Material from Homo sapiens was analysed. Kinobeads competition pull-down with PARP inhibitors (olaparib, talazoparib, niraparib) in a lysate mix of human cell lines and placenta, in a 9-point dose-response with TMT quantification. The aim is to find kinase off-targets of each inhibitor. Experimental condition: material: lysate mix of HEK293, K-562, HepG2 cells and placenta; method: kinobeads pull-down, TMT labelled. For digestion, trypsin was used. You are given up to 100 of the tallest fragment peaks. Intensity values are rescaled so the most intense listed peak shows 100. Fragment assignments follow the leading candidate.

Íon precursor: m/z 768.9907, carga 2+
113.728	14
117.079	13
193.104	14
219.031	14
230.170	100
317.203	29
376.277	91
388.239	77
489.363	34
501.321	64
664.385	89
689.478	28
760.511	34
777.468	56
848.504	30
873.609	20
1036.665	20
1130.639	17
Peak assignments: 376.277 [y1 +K(+229.16)]; 489.363 [y2 +I]; 689.478 [y4 +SL]; 760.511 [y5 +A]; 873.609 [y6 +L]; 1036.665 [y7 +Y]; 317.203 [b1 +(+229.16)-S]; 388.239 [b2 +A]; 501.321 [b3 +L]; 664.385 [b4 +Y]; 777.468 [b5 +L]; 848.504 [b6 +A]; 230.170 [whole tag]
Peptide matches:
  (+229.16)-SALYLASLIK(+229.16) 99%
Calculated mass: 1535.9693 Da | From protein: Aldehyde dehydrogenase X, mitochondrial (ALDH1B1, P30837) | Residues: 217-226 | Taxon: Homo sapiens | Measured neutral mass: 1535.967 Da